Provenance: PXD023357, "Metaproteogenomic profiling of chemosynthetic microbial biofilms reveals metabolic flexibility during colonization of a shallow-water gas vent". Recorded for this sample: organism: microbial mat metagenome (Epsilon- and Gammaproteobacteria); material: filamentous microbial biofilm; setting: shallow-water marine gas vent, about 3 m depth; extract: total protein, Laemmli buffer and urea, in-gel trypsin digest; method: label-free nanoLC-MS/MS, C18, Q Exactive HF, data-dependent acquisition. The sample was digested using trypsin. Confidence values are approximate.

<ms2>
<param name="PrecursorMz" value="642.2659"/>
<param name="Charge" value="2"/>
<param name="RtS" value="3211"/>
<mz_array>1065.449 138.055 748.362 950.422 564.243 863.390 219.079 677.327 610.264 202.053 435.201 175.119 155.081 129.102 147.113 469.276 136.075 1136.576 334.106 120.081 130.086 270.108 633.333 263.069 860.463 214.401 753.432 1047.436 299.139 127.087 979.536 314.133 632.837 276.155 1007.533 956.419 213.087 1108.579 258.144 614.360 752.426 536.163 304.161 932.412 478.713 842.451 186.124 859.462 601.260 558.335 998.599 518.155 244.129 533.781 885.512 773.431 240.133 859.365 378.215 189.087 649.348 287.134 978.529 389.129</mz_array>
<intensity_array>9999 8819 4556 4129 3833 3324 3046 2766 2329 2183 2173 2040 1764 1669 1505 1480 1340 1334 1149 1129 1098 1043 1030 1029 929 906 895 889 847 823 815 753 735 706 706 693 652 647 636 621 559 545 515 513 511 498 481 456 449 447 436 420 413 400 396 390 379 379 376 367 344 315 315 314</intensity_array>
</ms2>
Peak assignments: {"y1": 175.119, "y2": 304.161, "y3": 435.201, "y4": 564.243, "y5": 677.327, "y6": 748.362, "y7": 863.390, "y8": 950.422, "y9": 1065.449, "b2": 219.079, "b3": 334.106, "b5": 536.163, "y2-17": 287.134, "y8-18": 932.412, "y9-18": 1047.436, "b2-64": 155.081, "b3-64": 270.108, "b5-18": 518.155, "precursor-64(2+)": 610.264, "M[Oxidation]D internal": 263.069, "DSDA internal": 389.129}
Best hit: AM[Oxidation]DSDAIEMER
Confidence in the match: 0.99
Other contenders: none found
Modified residues: oxidation on M2; Molecular formula: C49H82N14O22S2; Calculated mass: 1282.5170 Da; Mass error: +0.2 ppm; Order not fixed by the main ion series: A1-M2